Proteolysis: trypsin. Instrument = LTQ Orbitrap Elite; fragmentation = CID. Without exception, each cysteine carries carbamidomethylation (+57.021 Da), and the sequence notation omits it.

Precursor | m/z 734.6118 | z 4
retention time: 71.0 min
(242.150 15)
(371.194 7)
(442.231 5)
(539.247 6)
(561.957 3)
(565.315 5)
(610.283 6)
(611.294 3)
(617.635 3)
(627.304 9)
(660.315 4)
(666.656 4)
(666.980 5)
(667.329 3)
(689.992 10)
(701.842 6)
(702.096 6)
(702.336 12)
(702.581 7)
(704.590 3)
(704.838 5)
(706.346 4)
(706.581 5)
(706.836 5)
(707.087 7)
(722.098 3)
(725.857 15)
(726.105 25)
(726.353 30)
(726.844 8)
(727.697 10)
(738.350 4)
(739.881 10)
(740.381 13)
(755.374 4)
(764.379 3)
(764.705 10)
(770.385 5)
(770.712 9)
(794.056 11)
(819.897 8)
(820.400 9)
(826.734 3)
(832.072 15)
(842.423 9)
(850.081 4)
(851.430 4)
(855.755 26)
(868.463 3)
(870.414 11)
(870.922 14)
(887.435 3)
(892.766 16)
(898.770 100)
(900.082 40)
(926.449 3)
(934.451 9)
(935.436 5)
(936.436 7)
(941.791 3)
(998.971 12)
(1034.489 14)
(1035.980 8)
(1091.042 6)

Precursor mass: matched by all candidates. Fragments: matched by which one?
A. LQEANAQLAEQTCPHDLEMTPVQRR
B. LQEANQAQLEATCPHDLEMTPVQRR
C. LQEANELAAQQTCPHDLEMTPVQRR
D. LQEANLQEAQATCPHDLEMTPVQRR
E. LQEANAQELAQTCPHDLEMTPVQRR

LQEANAQLAEQTCPHDLEMTPVQRR, choice A.

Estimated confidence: secure
Matched peaks:
b2	242.150
b3	371.194
b4	442.231
b5-NH3	539.247
y9^2+	565.315
b6-NH3	610.283
b6	627.304
y17^3+	689.992
y18^3+	727.697
b7-NH3	738.350
y12^2+	739.881
y12^2+ isotope	740.381
b7	755.374
y19^3+	770.385
y19^3+ isotope	770.712
y20^3+	794.056
y13^2+	819.897
y13^2+ isotope	820.400
y21^3+	832.072
b8-NH3	851.430
y22^3+	855.755
b8	868.463
y14^2+	870.414
y14^2+ isotope	870.922
y23^3+	898.770
y15^2+	934.451
y16^2+	998.971
y17^2+	1034.489
y18^2+	1091.042